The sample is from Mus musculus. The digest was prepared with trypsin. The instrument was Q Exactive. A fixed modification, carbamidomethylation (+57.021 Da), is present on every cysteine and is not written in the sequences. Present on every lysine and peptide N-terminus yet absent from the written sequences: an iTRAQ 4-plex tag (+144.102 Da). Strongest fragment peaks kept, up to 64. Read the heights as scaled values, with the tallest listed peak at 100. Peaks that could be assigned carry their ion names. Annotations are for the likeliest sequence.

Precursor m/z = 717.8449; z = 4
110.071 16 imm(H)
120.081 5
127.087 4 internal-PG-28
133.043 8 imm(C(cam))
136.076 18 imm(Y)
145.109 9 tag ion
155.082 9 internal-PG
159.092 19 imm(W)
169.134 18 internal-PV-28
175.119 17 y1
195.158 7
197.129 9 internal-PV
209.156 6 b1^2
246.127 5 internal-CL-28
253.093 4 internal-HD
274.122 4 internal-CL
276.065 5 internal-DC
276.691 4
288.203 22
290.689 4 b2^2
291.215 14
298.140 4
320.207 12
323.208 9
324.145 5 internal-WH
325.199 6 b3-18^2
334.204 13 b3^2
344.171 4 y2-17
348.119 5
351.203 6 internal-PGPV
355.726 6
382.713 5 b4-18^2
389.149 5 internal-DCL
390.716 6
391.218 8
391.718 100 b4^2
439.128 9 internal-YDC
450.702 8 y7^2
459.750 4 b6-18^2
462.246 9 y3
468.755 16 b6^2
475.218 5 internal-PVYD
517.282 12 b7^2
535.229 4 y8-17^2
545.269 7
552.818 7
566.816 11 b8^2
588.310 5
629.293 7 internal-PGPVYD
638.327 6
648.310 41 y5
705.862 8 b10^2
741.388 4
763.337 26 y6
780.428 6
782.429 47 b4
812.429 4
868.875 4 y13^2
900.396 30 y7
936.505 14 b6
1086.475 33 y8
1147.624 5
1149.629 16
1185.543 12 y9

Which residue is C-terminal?
Arginine (R).

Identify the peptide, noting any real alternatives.
KYSDPGPVYDCLVWHDGETWR
P(correct): 99%
Other possibilities: n/a

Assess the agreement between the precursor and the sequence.
The expected m/z is 717.8468, making the error -2.6 ppm.

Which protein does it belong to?
Tripeptidyl-peptidase 2 (Tpp2, Q64514), residues 187 to 207; it is shared, with other genes numbering 2.